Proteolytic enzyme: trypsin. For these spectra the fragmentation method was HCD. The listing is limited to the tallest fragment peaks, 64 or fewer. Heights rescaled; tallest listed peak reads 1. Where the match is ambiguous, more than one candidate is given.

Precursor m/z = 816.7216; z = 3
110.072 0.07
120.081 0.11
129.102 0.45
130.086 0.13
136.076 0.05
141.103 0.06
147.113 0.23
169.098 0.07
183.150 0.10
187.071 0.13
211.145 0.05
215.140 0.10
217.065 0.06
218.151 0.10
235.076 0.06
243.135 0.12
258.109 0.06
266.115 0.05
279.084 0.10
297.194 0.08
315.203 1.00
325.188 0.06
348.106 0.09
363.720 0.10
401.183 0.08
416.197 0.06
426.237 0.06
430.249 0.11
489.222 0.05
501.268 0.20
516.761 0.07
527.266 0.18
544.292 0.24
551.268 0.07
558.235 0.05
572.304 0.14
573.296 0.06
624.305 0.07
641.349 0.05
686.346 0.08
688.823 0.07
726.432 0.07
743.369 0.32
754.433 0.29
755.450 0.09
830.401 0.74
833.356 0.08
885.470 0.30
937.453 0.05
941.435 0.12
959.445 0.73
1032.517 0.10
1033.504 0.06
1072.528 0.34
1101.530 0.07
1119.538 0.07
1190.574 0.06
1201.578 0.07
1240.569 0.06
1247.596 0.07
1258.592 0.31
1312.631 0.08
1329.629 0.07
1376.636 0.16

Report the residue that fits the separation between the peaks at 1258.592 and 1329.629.
Gap 71.037: alanine (A), residue mass 71.037.

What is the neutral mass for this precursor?
With 1.00728 as the proton mass, (m/z − 1.00728) × 3 = 2447.143 Da.

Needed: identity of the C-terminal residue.
That is lysine (K).

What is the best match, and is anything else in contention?
KMGINPIMM[Oxidation]SAGELESGNAGEPAK [high, 95%]

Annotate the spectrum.
315.203,y3
830.401,y9
959.445,y10
129.102,y1-18
1072.528,y11
743.369,y8
1258.592,y13
885.470,b8
754.433,b7
544.292,b5
147.113,y1
501.268,y5
527.266,b5-17
1376.636,b13
572.304,y6
130.086,y1-17
187.071,internal-GE
941.435,y10-18
243.135,internal-EL
430.249,b4
215.140,internal-EL-28
279.084,internal-MM[Oxidation]
218.151,y2
183.150,internal-PI-28
297.194,y3-18
686.346,y7
624.305,b12^2
1119.538,b10
169.098,internal-PA
516.761,b9^2
688.823,b13^2
726.432,a7
551.268,b10-18^2
1101.530,b10-18
1247.596,b12
1329.629,y14
1201.578,y12
217.065,internal-M[Oxidation]S-18
1190.574,b11
416.197,internal-MGIN
235.076,internal-M[Oxidation]S
258.109,internal-AGE
141.103,internal-PA-28
325.188,internal-INP
426.237,y4-18
489.222,internal-PIMM[Oxidation]
641.349,b6
211.145,internal-PI

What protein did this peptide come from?
Ribulose bisphosphate carboxylase/oxygenase activase, chloroplastic (CFC21_052578, A0A9R1G912), residues 171 to 194 (shared; other genes: 14).

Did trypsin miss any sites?
Yes, 1; the enzyme did not cut after K1.